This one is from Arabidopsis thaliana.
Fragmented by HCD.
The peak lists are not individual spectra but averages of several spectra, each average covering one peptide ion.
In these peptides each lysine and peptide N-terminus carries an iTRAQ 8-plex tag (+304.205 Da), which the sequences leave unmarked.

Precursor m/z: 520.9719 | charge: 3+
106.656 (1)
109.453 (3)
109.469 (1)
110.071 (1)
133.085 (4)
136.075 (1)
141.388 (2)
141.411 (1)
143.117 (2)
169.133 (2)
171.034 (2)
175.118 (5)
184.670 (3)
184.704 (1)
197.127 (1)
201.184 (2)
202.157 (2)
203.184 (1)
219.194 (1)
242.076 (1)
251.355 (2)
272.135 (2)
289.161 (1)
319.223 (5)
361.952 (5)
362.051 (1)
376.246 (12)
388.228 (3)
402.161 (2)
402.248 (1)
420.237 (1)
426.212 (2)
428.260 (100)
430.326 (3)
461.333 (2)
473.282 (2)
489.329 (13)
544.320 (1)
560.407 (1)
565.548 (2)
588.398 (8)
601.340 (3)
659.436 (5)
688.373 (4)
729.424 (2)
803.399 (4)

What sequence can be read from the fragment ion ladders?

The 3+ precursor ion, m/z 520.9719, has neutral mass 1559.894 Da.

y ladder from the C-terminus, baseline water + proton = 19.018:
y1 175.118: +156.100 = R
y2 289.161: +114.043 = N
y3 402.248: +113.087 = L/I
y4 473.282: +71.034 = A
y5 544.320: +71.038 = A
y6 601.340: +57.020 = G
y7 688.373: +87.033 = S
y8 803.399: +115.026 = D
Difference between MH+ and the last y ion: 757.50 = an unread stretch

We read the b series from the N-terminus, starting from a proton (1.007):
b1 376.246: +375.239 = A with the terminal +304.21
b2 489.329: +113.083 = L/I
b3 588.398: +99.069 = V
b4 659.436: +71.038 = A

The complement of y 803.399 lies 99.07 from b 659.436: V

The spectrum is assigned to ALVAVDSGAAINR, calculated mass 1559.894 Da. These steps cannot tell L from I.

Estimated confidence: very strong
Explained peaks:
489.329	b2
376.246	b1
588.398	b3
175.118	y1
659.436	b4
688.373	y7
803.399	y8
601.340	y6
272.135	y2-NH3
473.282	y4
461.333	a2
560.407	a3
544.320	y5
402.248	y3
289.161	y2